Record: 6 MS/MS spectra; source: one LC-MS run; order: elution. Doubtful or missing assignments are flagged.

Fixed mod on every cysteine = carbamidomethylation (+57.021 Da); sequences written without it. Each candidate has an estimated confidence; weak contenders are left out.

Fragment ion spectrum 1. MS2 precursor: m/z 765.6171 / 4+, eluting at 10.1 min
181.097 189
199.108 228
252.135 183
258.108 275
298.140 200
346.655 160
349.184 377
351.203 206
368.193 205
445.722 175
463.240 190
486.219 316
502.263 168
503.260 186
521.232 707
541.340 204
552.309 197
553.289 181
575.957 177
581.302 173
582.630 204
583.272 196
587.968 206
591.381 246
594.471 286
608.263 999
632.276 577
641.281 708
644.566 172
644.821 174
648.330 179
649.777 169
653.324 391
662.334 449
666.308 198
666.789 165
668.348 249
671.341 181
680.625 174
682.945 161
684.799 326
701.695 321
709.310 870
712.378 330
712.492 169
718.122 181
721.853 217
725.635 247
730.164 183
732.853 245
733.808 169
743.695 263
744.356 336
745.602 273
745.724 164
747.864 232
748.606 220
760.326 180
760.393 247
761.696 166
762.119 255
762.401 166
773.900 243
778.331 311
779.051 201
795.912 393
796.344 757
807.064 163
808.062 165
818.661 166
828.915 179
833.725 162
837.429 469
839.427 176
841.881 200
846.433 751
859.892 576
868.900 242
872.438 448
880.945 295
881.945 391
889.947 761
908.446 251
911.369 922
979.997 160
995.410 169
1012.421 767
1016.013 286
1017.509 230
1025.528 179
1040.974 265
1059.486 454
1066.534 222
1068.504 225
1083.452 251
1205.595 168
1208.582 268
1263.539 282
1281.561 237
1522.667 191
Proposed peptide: QEKPAEK(gg)PAETPVATSPTATDSTSGDSSR (high)
Molecular formula: C124H203N37O53; Share of listed intensity explained: 56%; Protein match: UV excision repair protein RAD23 homolog B (RAD23B, P54727); Residues: 145-173; Organism: Homo sapiens; Measured neutral mass: 3058.439 Da; Residues whose order the peaks leave open: Q1-E2, K3-K7, P8-T11, P12-V13, P17-T18, G25-D26, S27-R29
Explained peaks:
- y6, 608.263
- y9, 911.369
- y7, 709.310
- y10, 1012.421
- b16²⁺, 889.947
- y8, 796.344
- b15²⁺, 846.433
- y13²⁺, 641.281
- y5, 521.232
- y13-H2O²⁺, 632.276
- y18-H2O²⁺, 859.892
- b15-H2O²⁺, 837.429
- y22-NH3²⁺, 1059.486
- b11²⁺, 662.334
- b14²⁺, 795.912
- b11-H2O²⁺, 653.324
- y3, 349.184
- y14²⁺, 684.799
- int PTATD, 486.219
- y8-H2O, 778.331
- b16-H2O²⁺, 880.945
- b19-NH3²⁺, 1016.013
- y13-H2O, 1263.539
- b2, 258.108
- b7-NH3, 908.446
- y11, 1083.452
- b13²⁺, 760.393
- y18²⁺, 868.900
- y13, 1281.561
- int TP, 199.108
- b20-NH3²⁺, 1066.534
- b3-H2O, 368.193
- int PAE, 298.140
- b6-NH3, 666.308
- y16-H2O, 1522.667
- b7²⁺, 463.240
- int TP-H2O, 181.097
- b8-NH3²⁺, 503.260
- b18-H2O²⁺, 979.997

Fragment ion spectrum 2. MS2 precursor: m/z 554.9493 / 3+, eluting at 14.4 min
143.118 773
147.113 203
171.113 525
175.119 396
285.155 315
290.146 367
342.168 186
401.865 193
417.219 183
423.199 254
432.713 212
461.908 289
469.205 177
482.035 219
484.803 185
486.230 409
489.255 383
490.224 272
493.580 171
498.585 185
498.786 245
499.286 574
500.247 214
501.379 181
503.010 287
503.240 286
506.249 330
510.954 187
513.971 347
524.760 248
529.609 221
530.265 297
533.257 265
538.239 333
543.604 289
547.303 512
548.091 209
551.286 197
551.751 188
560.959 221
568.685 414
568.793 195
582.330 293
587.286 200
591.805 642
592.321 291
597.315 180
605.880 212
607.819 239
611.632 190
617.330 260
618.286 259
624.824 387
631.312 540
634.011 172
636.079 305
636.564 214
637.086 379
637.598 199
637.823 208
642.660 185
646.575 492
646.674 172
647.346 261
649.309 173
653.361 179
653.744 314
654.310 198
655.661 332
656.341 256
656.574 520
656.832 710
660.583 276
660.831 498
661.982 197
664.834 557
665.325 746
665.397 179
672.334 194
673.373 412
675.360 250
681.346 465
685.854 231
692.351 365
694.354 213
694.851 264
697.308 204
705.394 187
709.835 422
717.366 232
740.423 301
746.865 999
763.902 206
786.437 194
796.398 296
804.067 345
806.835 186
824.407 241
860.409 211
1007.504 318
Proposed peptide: AVNEKSCNCLLLK(gg) (medium); or AVNEK(gg)SCNCLLLK (very low)
Same sequence; the site is what is uncertain.
Measured neutral mass: 1661.826 Da
Explained peaks for the first candidate:
- y11²⁺, 746.865
- a2, 143.118
- b2, 171.113
- b3, 285.155
- y12²⁺, 796.398

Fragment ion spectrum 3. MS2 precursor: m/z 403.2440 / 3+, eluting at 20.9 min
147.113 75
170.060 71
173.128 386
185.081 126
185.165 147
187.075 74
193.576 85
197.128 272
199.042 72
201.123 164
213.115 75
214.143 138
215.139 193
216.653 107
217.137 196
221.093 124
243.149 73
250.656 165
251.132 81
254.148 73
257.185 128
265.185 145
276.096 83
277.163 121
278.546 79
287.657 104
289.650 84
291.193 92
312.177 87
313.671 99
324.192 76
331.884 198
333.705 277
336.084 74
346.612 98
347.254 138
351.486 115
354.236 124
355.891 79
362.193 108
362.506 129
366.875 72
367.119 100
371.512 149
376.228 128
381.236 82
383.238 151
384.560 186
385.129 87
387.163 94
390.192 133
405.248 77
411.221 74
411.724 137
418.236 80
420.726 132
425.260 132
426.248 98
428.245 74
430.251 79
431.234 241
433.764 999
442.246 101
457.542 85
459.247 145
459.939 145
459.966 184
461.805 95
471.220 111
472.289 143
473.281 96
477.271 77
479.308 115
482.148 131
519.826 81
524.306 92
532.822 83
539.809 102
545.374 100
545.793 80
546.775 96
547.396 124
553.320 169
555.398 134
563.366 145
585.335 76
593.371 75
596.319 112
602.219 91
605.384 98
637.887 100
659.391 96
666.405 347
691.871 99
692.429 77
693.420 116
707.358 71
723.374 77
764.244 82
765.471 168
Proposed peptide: ELVTVLLQHR (high)
Molecular formula: C54H94N16O15; Share of listed intensity explained: 21%; Protein match: Acyl-CoA-binding domain-containing protein 6 (ACBD6, Q9BR61); Residues: 206-215; Organism: Homo sapiens; Measured neutral mass: 1206.710 Da; Residues whose order the peaks leave open: E1-V3, L7-Q8, H9-R10
Explained peaks:
- y7²⁺, 433.764
- y5, 666.405
- y5²⁺, 333.705
- a2, 215.139
- y4, 553.320
- y6, 765.471
- y6²⁺, 383.238
- y4²⁺, 277.163
- b5-H2O, 524.306
- y2, 312.177
- b3-H2O, 324.192

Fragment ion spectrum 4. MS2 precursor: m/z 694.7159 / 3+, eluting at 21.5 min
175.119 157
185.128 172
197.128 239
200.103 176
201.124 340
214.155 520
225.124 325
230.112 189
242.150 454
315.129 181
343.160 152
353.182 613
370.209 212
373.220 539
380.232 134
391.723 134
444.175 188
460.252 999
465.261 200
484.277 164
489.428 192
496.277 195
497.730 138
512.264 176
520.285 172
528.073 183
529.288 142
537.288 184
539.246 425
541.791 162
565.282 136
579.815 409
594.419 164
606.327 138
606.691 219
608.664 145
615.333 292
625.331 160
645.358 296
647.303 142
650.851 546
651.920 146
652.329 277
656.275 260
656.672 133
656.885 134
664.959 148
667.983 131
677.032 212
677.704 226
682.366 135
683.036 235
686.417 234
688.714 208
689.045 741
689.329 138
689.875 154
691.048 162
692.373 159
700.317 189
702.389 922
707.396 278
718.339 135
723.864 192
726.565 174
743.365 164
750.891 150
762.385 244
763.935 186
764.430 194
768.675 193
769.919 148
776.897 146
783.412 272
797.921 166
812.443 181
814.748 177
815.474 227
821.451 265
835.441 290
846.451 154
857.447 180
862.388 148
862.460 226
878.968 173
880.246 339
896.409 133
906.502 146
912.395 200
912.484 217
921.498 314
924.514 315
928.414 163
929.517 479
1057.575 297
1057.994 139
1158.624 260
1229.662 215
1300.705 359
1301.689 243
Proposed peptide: QLQADILAATQNLK(gg)SPTR (high)
Molecular formula: C88H152N28O30; Share of listed intensity explained: 53%; Protein match: Transmembrane protein 119 (TMEM119, Q4V9L6); Residues: 171-188; Organism: Homo sapiens; Measured neutral mass: 2081.126 Da; Residues whose order the peaks leave open: Q1-L2, P16-T17
Explained peaks:
- y4, 460.252
- y5, 702.389
- prec-NH3³⁺, 689.045
- b3-NH3, 353.182
- y11²⁺, 650.851
- y3, 373.220
- a2, 214.155
- y7, 929.517
- b2, 242.150
- b5-NH3, 539.246
- y9²⁺, 579.815
- y11, 1300.705
- b2-NH3, 225.124
- b9, 924.514
- y8, 1057.575
- y10²⁺, 615.333
- y12²⁺, 707.396
- b6-NH3, 652.329
- y14²⁺, 821.451
- y9, 1158.624
- y6, 815.474
- y7-NH3, 912.484
- y10, 1229.662
- b3, 370.209
- prec-H2O³⁺, 688.714
- y7²⁺, 465.261
- b7-H2O, 764.430
- int TQ, 230.112
- y13²⁺, 763.935
- int QAD, 315.129
- y14-H2O²⁺, 812.443
- int QA, 200.103
- int LA, 185.128
- y8-H2O²⁺, 520.285
- y1, 175.119
- b15-H2O²⁺, 846.451
- b9-H2O, 906.502
- y8²⁺, 529.288
- y10-H2O²⁺, 606.327

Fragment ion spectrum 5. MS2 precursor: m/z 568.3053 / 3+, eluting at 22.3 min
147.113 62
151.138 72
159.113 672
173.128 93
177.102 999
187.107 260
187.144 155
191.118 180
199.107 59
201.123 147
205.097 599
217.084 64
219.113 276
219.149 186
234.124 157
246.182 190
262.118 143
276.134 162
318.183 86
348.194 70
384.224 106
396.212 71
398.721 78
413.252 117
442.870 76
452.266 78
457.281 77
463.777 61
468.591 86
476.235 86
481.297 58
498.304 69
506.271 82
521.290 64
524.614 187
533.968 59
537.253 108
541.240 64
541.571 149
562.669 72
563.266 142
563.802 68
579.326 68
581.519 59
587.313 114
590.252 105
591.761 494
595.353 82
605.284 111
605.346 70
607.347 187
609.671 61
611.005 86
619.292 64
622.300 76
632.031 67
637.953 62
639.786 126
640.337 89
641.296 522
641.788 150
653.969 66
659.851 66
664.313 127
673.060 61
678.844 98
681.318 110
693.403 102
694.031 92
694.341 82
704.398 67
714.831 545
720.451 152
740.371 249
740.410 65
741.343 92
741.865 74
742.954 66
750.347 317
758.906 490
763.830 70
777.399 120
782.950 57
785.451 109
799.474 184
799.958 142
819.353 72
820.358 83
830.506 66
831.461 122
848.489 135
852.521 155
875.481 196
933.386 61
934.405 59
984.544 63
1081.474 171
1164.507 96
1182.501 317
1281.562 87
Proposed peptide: SVPTWLK(gg)LTSDDVK (high)
Molecular formula: C76H123N19O25; Share of listed intensity explained: 16%; Protein match: Small ribosomal subunit protein uS15 (RPS13, P62277); Residues: 21-34; Organism: Homo sapiens; Measured neutral mass: 1701.894 Da; Residues whose order the peaks leave open: S1-V2, P3-T4, W5-K7
Explained peaks:
- a2, 159.113
- y12²⁺, 758.906
- b2, 187.107
- y2, 246.182
- y5, 563.266
- y6, 664.313
- y7, 777.399
- y4, 476.235
- y12³⁺, 506.271
- y10²⁺, 659.851
- y1, 147.113

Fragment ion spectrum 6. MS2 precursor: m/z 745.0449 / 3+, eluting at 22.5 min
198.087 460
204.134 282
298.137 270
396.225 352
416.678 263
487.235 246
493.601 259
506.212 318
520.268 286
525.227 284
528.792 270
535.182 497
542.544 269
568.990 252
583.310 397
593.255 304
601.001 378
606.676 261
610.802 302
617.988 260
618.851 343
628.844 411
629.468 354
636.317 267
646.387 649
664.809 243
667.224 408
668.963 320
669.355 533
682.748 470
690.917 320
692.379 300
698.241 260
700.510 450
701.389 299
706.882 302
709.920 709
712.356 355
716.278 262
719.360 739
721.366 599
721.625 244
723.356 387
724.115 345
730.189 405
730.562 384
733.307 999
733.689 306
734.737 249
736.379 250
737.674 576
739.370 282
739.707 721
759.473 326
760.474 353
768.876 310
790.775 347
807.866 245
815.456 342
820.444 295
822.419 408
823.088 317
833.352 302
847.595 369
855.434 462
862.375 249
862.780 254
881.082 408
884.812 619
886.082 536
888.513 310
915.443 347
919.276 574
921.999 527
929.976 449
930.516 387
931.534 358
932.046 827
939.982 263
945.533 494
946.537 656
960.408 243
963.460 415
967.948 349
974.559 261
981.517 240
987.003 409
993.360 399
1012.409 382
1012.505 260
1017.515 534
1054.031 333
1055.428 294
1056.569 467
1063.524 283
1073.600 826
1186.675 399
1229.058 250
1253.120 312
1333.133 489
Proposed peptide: QAEM(ox)EGAVQSIQGELSKLGK(gg) (medium); or QAEM(ox)EGAVQSIQGELSK(gg)LGK (very low)
Same sequence; the site is what is uncertain.
Protein match: Caveolae-associated protein 1 (CAVIN1, Q6NZI2); Residues: 79-98; Organism: Homo sapiens; Measured neutral mass: 2232.113 Da
Explained peaks for the first candidate:
- y9, 1073.600
- prec-NH3³⁺ M+1, 739.707
- y5, 646.387
- y18²⁺, 1017.515
- y8, 945.533
- y9-NH3, 1056.569
- y11-NH3²⁺, 628.844
- y10, 1186.675
- y6, 759.473
- y7, 888.513
- y12-H2O²⁺, 692.379
- y12²⁺, 701.389
- prec-NH3³⁺, 739.370
- y9-NH3²⁺, 528.792
- b9, 960.408

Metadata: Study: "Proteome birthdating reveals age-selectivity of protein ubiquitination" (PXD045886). Source species: Homo sapiens. Sample conditions: treatment: vehicle (DMSO). The digestion used trypsin. Spectra from Orbitrap Fusion Lumos, fragmentation method HCD.